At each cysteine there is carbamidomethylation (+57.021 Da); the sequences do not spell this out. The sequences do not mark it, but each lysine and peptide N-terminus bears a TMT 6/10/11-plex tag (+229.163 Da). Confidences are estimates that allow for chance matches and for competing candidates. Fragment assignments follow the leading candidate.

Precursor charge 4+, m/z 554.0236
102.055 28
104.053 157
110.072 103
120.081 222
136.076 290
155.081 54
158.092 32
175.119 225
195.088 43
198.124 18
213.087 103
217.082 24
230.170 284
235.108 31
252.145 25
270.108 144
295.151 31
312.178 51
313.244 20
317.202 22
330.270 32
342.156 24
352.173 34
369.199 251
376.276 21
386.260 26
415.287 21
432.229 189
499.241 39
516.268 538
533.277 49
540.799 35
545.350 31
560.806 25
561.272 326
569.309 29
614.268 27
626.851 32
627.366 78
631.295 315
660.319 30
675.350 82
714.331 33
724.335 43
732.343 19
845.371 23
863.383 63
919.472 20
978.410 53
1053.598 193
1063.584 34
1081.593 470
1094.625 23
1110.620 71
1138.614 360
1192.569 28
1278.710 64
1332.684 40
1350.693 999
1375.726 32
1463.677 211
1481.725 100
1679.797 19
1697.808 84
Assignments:
- y_1 +R, 175.119
- y_2 +H, 312.178
- y_3 +G, 369.199
- y_4 +F, 516.268
- y_5 +D, 631.295
- y_6 +T, 732.343
- y_7 +M, 863.383
- y_8 +D, 978.410
- b_1 +S, 317.202
- b_2 +D, 432.229
- b_3 +E, 561.272
- b_4 +Y, 724.335
- b_5 +K, 1081.593
- b_6 +G, 1138.614
- b_8 +PD, 1350.693
- b_9 +M, 1481.725
- b_11 +TD, 1697.808
- y_1-NH3, 158.092
- y_2-NH3, 295.151
- y_3-NH3, 352.173
- y_4-NH3, 499.241
- y_5-NH3, 614.268
- y_6-H2O, 714.331
- y_7-H2O, 845.371
- b_5-H2O, 1063.584
- b_6-H2O^2, 560.806
- b_8-H2O, 1332.684
- b_11-H2O, 1679.797
- a_3, 533.277
- a_5, 1053.598
- a_6, 1110.620
- int. GP, 155.081
- int. GH, 195.088
- int. PD, 213.087
- int. TD, 217.082
- int. GPD, 270.108
- int. FGH, 342.156
- int. KG, 415.287
- int. KGPD, 627.366
- imm(E), 102.055
- imm(M), 104.053
- imm(H), 110.072
- imm(F), 120.081
- imm(Y), 136.076
- cleaved tag, 230.170
Ranking:
1. SDEYKGPDMTDFGHR: secure
Modifications: only the fixed ones | Chemical formula: C90[13C]8H147N23[15N]2O31S | Theoretical neutral mass: 2212.0625 Da | Intensity explained: 89% | Bonds covered: 14 of 14 | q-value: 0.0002 | Stretches of unproven order: none

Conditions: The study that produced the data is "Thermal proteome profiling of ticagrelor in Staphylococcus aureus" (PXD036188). Taxonomy: Staphylococcus aureus. Recorded for this sample: tmt mix: ticagrelor doses and temperatures (2D thermal proteome profiling). Cleavage enzyme: trypsin. Data were collected on Q Exactive.